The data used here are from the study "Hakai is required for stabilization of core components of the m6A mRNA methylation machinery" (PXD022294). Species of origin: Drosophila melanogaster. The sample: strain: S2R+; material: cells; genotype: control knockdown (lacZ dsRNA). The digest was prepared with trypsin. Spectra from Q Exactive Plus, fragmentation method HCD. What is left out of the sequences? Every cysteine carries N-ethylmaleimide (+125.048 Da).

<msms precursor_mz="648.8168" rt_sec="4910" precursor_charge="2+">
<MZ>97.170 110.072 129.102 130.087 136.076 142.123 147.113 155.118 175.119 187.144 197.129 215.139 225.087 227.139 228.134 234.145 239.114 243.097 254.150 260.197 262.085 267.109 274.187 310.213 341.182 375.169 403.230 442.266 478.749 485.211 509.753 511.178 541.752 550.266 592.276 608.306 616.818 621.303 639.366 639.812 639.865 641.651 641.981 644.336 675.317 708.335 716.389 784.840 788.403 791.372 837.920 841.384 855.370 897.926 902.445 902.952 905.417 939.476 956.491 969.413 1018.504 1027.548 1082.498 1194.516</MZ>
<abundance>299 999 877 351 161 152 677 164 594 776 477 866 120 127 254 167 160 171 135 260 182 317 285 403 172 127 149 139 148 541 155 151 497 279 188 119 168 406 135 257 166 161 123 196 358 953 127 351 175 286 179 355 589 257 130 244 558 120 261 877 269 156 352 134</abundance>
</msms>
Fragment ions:
708.335: y6
969.413: y8
215.139: b2
187.144: a2
175.119: y1
855.370: y7
905.417: y8-64
485.211: y8(2+)
541.752: y9(2+)
197.129: b2-18
621.303: y5
310.213: b3-18
1082.498: y9
791.372: y7-64
274.187: y2
550.266: y4
1018.504: y9-64
639.812: prec-18(2+)
228.134: internal-LN
644.336: y6-64
592.276: y10(2+)
262.085: internal-NM[Oxidation]
616.818: prec-64(2+)
509.753: y9-64(2+)
403.230: y3
442.266: b4
375.169: internal-LNM[Oxidation]
Putative IDs:
  LTLNM[Oxidation]SAM[Oxidation]EVR (0.99)
Elemental formula: C52H93N15O19S2 | Mass error: -1.8 ppm | Intensity explained: 54% | Cleavages seen: 10 of 10 | Observed mass: 1295.619 Da | Stretches of unproven order: none